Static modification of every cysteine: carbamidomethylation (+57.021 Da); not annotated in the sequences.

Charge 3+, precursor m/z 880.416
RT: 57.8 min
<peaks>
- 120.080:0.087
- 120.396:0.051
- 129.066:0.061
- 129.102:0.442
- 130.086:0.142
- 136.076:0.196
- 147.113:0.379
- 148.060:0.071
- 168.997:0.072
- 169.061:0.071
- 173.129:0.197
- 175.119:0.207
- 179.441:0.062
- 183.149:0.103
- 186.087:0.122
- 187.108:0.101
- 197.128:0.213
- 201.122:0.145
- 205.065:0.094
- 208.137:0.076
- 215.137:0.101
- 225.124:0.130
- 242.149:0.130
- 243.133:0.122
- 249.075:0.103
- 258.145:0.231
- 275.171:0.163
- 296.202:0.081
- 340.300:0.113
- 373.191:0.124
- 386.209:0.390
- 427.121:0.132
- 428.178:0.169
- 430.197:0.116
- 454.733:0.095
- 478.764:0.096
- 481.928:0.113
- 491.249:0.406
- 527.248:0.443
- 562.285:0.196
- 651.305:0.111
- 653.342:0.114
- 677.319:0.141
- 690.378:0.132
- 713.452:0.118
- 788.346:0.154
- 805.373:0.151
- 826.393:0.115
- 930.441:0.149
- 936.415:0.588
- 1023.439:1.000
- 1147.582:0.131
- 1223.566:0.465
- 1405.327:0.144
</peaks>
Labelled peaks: y9 at 1023.439, y8 at 936.415, y11 at 1223.566, y1-H2O at 129.102, y4 at 491.249, y3-H2O at 386.209, y1 at 147.113, y2-NH3 at 258.145, y5 at 562.285, y2 at 275.171, b7 at 788.346, y7 at 805.373, y1-NH3 at 130.086, y6 at 677.319, int. LQ at 242.149, int. LQM at 373.191, b8++ at 430.197, int. VS at 187.108
Candidate: TKQDEADAALQMITVSMQDASEQK with an M+1 precursor (fairly confident, 90%)
Calculated mass: 2637.2262 Da | Neutral mass: 2638.226 Da (M+1 peak) | Order taken from the database: T1-D7, A9-I13, T14-V15, S21-E22

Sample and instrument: Sampled organism(s): Homo sapiens. The proteins had been digested by trypsin. Precursor fragmentation: HCD.